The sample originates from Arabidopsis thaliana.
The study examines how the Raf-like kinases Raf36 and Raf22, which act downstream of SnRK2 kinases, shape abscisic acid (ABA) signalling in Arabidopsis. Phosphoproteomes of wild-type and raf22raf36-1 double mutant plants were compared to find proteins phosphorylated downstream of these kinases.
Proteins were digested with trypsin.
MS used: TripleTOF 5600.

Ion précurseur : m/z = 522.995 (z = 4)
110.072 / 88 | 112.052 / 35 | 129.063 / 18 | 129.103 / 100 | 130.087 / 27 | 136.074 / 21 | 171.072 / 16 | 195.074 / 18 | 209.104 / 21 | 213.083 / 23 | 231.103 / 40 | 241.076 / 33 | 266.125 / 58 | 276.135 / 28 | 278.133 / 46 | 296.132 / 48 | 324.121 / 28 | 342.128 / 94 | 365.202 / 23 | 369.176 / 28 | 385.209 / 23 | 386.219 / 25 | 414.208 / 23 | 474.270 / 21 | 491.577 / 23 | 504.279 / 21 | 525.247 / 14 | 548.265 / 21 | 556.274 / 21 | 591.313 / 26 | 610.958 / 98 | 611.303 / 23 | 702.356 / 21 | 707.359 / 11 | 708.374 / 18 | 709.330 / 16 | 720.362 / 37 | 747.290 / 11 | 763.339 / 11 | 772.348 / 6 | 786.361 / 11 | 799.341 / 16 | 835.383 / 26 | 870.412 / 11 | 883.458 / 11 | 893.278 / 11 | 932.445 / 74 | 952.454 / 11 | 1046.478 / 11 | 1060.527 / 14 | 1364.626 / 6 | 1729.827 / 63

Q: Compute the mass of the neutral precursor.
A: 2087.951 Da, which is the difference m/z − 1.00728 multiplied by 4.

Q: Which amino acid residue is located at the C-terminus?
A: It is lysine (K).

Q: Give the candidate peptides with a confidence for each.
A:
1. EETSAHQVM[Oxidation]KPDESTQQK (prob. 0.99)

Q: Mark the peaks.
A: 129.10: y1-H2O, 610.96: y16+++, 342.13: b3-H2O, 110.07: H immonium, 932.45: y8, 1729.83: y15, 266.13: int. HQ, 720.36: y6, 130.09: y1-NH3, 591.31: y5, 835.38: y7, 504.28: y4, 209.10: int. AH, 548.27: y14+++, 702.36: y6-H2O, 709.33: y12-NH3++, 1060.53: y9

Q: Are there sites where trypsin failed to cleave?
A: No missed cleavages.

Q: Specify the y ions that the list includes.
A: y4, y5, y6, y7, y8, y9, y14, y15 and y16.

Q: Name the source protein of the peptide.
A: Dihydrolipoyllysine-residue acetyltransferase component 1 of pyruvate dehydrogenase complex, mitochondrial (LTA3, Q0WQF7), residues 182 to 199 (shared; other genes: 3).

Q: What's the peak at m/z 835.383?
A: The peak at m/z 835.383 comes from y7, that is, the last 7 residues (DESTQQK), charge 1+.